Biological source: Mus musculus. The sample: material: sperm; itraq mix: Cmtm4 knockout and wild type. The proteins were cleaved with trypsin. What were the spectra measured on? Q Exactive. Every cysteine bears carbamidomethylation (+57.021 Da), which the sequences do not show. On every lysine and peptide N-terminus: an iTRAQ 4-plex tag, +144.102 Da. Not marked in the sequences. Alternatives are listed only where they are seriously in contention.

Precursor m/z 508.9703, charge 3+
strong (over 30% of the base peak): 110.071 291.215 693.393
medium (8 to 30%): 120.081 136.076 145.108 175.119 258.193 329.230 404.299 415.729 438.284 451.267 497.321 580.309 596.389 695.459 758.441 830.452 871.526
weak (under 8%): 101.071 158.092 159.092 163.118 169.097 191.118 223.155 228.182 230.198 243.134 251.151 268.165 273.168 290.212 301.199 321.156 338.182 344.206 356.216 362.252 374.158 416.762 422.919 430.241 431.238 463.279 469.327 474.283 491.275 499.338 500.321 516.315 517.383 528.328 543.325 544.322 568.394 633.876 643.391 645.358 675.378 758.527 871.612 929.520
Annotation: 110.071 -> immonium H, 136.076 -> immonium Y, 145.108 -> whole tag, 158.092 -> y1-NH3, 169.097 -> internal-AP, 175.119 -> y1, 223.155 -> internal-HI-CO, 230.198 -> a1, 243.134 -> internal-IE, 251.151 -> internal-HI, 258.193 -> b1, 268.165 -> internal-PAV, 321.156 -> y2-NH3, 329.230 -> b2, 338.182 -> y2, 356.216 -> internal-IEL, 415.729 -> y6++, 416.762 -> b7++, 451.267 -> y3, 469.327 -> a4, 497.321 -> b4, 568.394 -> a5, 580.309 -> y4, 596.389 -> b5, 675.378 -> y5-H2O, 693.393 -> y5, 695.459 -> b6, 830.452 -> y6, 929.520 -> y7
Suggested sequence: IAPAVVHIELYR
Certainty: secure
PTMs: only the fixed ones | Formula: C69[13C]3H117N18[15N]O17 | Error: -3.6 ppm | Share of listed intensity explained: 52% | Cleavages seen: 10 of 11 | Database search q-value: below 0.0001 | Protein: Serine protease HTRA1 (Htra1, Q9R118) | Species: Mus musculus | Order not fixed by the main ion series: P3-A4